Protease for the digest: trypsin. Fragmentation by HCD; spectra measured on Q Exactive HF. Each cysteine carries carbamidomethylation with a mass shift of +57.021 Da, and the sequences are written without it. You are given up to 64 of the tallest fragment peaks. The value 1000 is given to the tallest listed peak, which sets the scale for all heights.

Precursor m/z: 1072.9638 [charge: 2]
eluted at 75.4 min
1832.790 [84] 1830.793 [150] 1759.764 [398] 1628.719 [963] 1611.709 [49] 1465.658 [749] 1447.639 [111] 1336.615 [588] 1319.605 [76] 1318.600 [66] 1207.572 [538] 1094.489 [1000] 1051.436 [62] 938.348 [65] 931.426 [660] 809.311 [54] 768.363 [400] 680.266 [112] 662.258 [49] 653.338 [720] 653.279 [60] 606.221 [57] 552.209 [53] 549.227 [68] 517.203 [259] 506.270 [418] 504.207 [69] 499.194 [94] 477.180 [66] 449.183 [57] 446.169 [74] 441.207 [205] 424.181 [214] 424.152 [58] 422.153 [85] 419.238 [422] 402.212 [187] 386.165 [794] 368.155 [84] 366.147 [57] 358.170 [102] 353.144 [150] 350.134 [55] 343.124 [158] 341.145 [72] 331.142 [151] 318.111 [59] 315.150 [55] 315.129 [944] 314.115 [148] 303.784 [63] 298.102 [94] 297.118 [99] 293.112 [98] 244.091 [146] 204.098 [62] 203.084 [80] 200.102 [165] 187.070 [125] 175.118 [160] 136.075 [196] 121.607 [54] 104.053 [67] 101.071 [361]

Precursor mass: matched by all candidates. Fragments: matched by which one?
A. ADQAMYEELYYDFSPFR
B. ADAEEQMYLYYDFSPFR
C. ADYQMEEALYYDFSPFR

A, ADQAMYEELYYDFSPFR. Matched b and y ions per candidate: 21 for A, 11 for B and 12 for C.

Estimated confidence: 0.99
Annotation: y8 1094.489, y12 1628.719, b3 315.129, b4 386.165, y11 1465.658, y5 653.338, y7 931.426, y10 1336.615, y9 1207.572, y3 419.238, y4 506.270, y6 768.363, y13 1759.764, imm. Q 101.071, b5 517.203, imm. Y 136.075, y3-NH3 402.212, internal QA 200.102, y1 175.118, internal QAM 331.142, y14 1830.793, internal DQ 244.091, b2 187.070, b6 680.266, y11-H2O 1447.639, a4 358.170, b3-H2O 297.118, internal YE 293.112, b5-H2O 499.194, b3-NH3 298.102, internal YEE 422.153, b4-H2O 368.155, internal AM 203.084, y10-H2O 13C 1319.605, internal DQAM 446.169, imm. M 104.053, y10-H2O 1318.600, b8 938.348, b9 1051.436, internal MYE 424.152, internal AMY 366.147, internal DFS 350.134, b7 809.311, b6-H2O 662.258